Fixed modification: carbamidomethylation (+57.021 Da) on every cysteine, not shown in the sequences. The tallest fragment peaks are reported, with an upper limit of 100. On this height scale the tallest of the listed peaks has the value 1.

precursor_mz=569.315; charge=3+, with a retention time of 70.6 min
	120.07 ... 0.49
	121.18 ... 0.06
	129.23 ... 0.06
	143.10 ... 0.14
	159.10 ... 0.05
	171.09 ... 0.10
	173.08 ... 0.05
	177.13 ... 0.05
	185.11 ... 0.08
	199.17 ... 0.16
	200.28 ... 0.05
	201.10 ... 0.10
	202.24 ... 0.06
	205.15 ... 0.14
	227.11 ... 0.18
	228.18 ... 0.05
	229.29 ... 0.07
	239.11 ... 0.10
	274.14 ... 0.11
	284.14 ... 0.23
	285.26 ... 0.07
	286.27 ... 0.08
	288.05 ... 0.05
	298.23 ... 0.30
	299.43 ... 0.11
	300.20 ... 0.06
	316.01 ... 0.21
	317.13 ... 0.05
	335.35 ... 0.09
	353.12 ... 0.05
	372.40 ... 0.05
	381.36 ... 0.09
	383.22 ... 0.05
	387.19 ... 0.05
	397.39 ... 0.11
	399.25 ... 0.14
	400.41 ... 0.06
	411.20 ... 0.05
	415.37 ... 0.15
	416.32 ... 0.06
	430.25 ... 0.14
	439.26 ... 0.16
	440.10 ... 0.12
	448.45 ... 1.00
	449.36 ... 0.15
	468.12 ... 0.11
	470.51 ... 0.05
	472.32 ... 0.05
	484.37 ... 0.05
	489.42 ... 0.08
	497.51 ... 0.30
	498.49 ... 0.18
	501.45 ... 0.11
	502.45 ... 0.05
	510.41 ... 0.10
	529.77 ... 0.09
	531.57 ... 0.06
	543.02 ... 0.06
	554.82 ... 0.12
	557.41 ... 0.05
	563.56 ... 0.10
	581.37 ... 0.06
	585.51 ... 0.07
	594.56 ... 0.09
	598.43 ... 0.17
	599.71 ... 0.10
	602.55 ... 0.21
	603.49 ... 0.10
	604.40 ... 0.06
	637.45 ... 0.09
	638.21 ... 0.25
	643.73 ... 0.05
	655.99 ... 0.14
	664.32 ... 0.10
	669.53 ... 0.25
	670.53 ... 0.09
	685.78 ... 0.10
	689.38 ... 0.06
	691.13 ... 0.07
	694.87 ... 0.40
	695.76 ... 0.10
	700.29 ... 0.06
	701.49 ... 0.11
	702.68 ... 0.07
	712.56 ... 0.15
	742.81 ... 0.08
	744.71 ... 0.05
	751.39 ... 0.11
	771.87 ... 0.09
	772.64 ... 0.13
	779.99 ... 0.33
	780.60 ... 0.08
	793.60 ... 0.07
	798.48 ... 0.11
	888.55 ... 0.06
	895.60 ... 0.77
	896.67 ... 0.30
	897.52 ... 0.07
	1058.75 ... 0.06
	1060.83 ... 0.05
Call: LGIIDSIVPEATGGAHR
Conf.: confident
Competing matches: -
Formula: C74H124N22O24; Intensity explained: 28%; Backbone bonds with an ion: 7 of 16; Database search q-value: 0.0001; Source protein: Acetyl-coenzyme A carboxylase carboxyl transferase subunit alpha (accA, A0A1S1P006); Taxon: Methylorubrum extorquens; Observed mass: 1704.923 Da
Ions assigned: 335.35: y(7)²⁺, 397.39: b(4), 448.45: y(9)²⁺, 497.51: y(5), 510.41: b(10)-H2O²⁺, 563.56: precursor-H2O³⁺, 598.43: y(6), 669.53: y(7), 670.53: y(7)+i, 712.56: b(7), 793.60: b(8)-H2O, 798.48: y(8), 895.60: y(9), 896.67: y(9)+i

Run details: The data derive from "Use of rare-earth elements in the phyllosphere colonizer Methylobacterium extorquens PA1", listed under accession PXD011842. Sample from Methylorubrum extorquens PA1. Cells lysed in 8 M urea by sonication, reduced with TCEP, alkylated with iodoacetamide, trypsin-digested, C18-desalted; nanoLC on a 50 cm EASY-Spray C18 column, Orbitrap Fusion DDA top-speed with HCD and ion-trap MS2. Proteins were proteolysed with trypsin. Spectra were recorded on Orbitrap Fusion using HCD fragmentation. Fragments were measured at unit resolution, so match them within 0.5 m/z.